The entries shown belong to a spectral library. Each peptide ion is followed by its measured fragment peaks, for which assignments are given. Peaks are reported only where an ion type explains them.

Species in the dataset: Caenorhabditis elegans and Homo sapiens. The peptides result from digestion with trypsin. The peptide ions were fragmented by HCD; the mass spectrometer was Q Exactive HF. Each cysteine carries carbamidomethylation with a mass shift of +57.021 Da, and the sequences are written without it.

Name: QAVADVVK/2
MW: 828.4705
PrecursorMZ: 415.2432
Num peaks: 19
72.08 100 immonium V
84.05 22 immonium Q-NH3
84.08 28 immonium K-NH3
101.07 20 a(1)
129.10 40 y(1)-H2O
130.09 31 y(1)-NH3
147.11 57 y(1)
172.11 8 a(2)
182.09 11 b(2)-H2O
246.18 22 y(2)
286.14 22 internal VAD
345.25 10 y(3)
385.21 11 internal VADV
406.24 23 precursor-H2O²⁺
460.28 9 y(4)
467.22 35 b(5)-H2O
531.31 29 y(5)
566.30 17 b(6)-H2O
630.38 9 y(6)
P(correct): 99%

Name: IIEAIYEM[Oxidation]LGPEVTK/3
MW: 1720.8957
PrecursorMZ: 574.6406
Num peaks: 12
129.10 42 y(1)-H2O
130.09 35 y(1)-NH3
136.08 77 immonium Y
147.11 63 y(1)
199.18 100 a(2)
227.18 44 b(2)
248.16 24 y(2)
314.17 31 internal IEA
347.23 21 y(3)
427.25 30 b(4)
440.15 18 internal YEM[Oxidation]
630.35 51 y(6)
P(correct): 99%

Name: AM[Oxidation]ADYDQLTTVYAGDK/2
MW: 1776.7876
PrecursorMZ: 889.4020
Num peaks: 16
129.10 78 y(1)-H2O
130.09 39 y(1)-NH3
136.08 80 immonium Y
147.11 66 y(1)
155.08 36 b(2)-CH4SO
219.08 100 b(2)
226.12 20 b(3)-CH4SO
244.09 20 internal AGD
319.16 19 y(3)
390.20 38 y(4)
405.15 24 b(4)
553.26 70 y(5)
652.34 31 y(6)
753.38 27 y(7)
854.43 47 y(8)
967.52 18 y(9)
P(correct): 99%

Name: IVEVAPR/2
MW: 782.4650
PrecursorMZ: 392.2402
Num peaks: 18
70.07 19 immonium P
72.08 20 immonium V
84.05 5 immonium E-H2O
86.10 100 immonium L/I
102.06 4 immonium E
175.12 11 y(1)
185.16 44 a(2)
201.12 6 internal VE-CO
213.16 11 b(2)
229.12 5 internal VE
255.15 14 y(2)-NH3
272.17 6 y(2)
326.18 4 y(3)-NH3
343.21 6 y(3)
442.28 17 y(4)
553.31 4 y(5)-H2O
571.32 36 y(5)
670.39 9 y(6)
P(correct): 99%

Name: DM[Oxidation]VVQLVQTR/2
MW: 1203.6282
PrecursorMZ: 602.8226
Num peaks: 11
84.05 17 immonium Q-NH3
86.10 100 immonium L/I
101.07 23 immonium Q
175.12 26 y(1)
263.07 69 b(2)
298.14 16 b(3)-CH4SO
362.14 27 b(3)
616.38 16 y(5)
744.44 37 y(6)
843.51 29 y(7)
942.58 18 y(8)
P(correct): 99%

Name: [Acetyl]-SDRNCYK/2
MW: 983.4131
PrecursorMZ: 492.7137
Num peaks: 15
84.08 74 immonium K-NH3
102.06 21 a(1)
129.10 85 y(1)-H2O
130.05 19 b(1)
130.09 56 y(1)-NH3
133.04 19 immonium C(cam)
136.08 100 immonium Y
147.11 72 y(1)
310.18 11 y(2)
370.68 14 y(5)²⁺
401.18 12 b(3)
515.22 21 b(4)
584.24 13 y(4)
647.26 21 a(5)
675.25 37 b(5)
P(correct): 99%